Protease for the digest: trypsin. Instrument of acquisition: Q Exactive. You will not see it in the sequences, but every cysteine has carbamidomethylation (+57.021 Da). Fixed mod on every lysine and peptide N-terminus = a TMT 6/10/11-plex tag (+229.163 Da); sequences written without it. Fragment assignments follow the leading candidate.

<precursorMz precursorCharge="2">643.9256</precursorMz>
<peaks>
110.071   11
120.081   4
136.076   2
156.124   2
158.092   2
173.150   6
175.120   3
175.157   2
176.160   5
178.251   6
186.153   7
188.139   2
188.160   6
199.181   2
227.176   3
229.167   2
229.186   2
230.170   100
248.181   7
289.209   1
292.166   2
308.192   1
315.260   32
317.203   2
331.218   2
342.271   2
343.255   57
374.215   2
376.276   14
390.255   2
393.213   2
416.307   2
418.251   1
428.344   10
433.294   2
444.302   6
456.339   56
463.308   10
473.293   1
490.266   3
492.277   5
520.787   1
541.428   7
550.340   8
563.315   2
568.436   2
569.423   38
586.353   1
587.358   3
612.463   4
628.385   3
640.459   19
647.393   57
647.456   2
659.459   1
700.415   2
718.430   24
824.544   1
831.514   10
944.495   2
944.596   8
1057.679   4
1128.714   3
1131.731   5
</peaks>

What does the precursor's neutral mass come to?
1285.837 Da, the result of (m/z minus 1.00728) times 2.

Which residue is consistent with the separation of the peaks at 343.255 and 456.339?
The residue mass of leucine or isoleucine (L/I) is 113.084, which matches the gap of 113.084.

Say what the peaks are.
376.276 = y1, 463.308 = y2, 550.340 = y3, 647.393 = y4, 718.430 = y5, 831.514 = y6, 944.596 = y7, 343.255 = b1, 456.339 = b2, 569.423 = b3, 640.459 = b4, 824.544 = b6, 700.415 = y5-H2O, 315.260 = a1, 428.344 = a2, 541.428 = a3, 612.463 = a4, 199.181 = LL-CO internal, 227.176 = LL internal, 230.170 = tag ion

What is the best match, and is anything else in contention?
1. LLLAPSSK | almost certain

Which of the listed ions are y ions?
y1, y2, y3, y4, y5, y6 and y7.

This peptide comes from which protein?
Helicase MOV-10 (MOV10, Q9HCE1), residues 809 to 816.